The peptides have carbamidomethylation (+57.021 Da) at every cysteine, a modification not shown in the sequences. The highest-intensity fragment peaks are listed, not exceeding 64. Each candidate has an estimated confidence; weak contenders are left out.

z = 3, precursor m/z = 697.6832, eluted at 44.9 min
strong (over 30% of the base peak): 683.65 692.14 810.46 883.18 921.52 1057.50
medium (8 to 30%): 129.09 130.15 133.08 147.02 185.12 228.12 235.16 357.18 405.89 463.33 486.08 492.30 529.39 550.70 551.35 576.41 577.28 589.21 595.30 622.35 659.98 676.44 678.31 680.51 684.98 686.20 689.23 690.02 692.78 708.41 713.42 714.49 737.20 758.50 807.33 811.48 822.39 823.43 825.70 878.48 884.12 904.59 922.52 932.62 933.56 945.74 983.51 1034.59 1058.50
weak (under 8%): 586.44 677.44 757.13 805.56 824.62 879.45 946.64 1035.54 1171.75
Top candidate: APEGETQPMVEVDIFISTK (90%)
Mods: none; Formula: C92H147N21O32S; Calculated monoisotopic mass: 2090.0242 Da; Error: +1.7 ppm; Share of listed intensity explained: 27%; Bonds covered: 6 of 18; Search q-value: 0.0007; Neutral mass: 2090.028 Da
Fragment annotation: {"683.65": "b13-18^2", "810.46": "b8", "692.78": "b13^2", "811.48": "b8 13C", "822.39": "b15^2", "129.09": "y1-18", "147.02": "y1", "595.30": "y5", "713.42": "b7", "904.59": "y8-18", "708.41": "y6", "805.56": "y7-18"}

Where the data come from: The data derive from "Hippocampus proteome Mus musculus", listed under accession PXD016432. Taxonomy: Mus musculus. Protease for the digest: trypsin. The mass spectrometer used was Orbitrap Fusion ETD, with HCD as the fragmentation method. Expect fragment mass errors of up to 0.5 m/z.